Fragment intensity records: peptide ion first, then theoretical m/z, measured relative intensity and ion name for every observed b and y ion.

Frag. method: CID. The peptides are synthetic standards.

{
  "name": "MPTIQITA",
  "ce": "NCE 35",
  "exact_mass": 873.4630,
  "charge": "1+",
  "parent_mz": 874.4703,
  "mz_array": [330.148,432.245,443.232,545.329,571.291,646.377,684.375,743.430,785.423],
  "intensity_array": [50,70,80,30,410,10,999,140,400],
  "ann": ["b3","y4","b4","y5","b5","y6","b6","y7","b7"]
}

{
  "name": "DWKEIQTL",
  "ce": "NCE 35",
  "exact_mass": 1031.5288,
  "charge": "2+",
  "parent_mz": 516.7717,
  "mz_array": [233.150,280.129,302.114,361.208,400.701,430.208,451.224,459.258,474.292,559.251,603.335,672.335,731.430,800.394,901.441],
  "intensity_array": [649,10,430,370,50,150,879,50,50,80,260,579,689,999,350],
  "ann": ["y2","b4^2","b2","y3","b6^2","b3","b7^2","y7^2","y4","b4","y5","b5","y6","b6","b7"]
}

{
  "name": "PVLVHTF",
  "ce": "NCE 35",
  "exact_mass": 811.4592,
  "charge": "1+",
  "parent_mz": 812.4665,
  "mz_array": [267.134,310.213,404.193,409.281,503.261,546.340,616.345,647.388,715.414],
  "intensity_array": [16,113,709,113,161,999,226,725,32],
  "ann": ["y2","b3","y3","b4","y4","b5","y5","b6","y6"]
}

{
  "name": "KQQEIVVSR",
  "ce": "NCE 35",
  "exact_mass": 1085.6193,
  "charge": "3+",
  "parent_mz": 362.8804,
  "mz_array": [175.119,181.113,230.648,257.161,262.151,287.190,314.177,351.711,385.219,413.245,415.740,456.761,460.288,479.769,514.262,573.372,627.346,726.414],
  "intensity_array": [380,110,360,50,250,40,719,90,30,300,10,300,999,20,509,30,709,110],
  "ann": ["y1","y3^2","y4^2","b2","y2","y5^2","b5^2","y6^2","b3","b7^2","y7^2","b8^2","y4","y8^2","b4","y5","b5","b6"]
}

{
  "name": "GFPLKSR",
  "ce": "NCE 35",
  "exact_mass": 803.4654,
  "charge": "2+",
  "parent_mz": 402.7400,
  "mz_array": [205.097,262.151,300.695,302.150,390.246,503.330,600.383],
  "intensity_array": [30,20,999,10,70,40,190],
  "ann": ["b2","y2","y5^2","b3","y3","y4","y5"]
}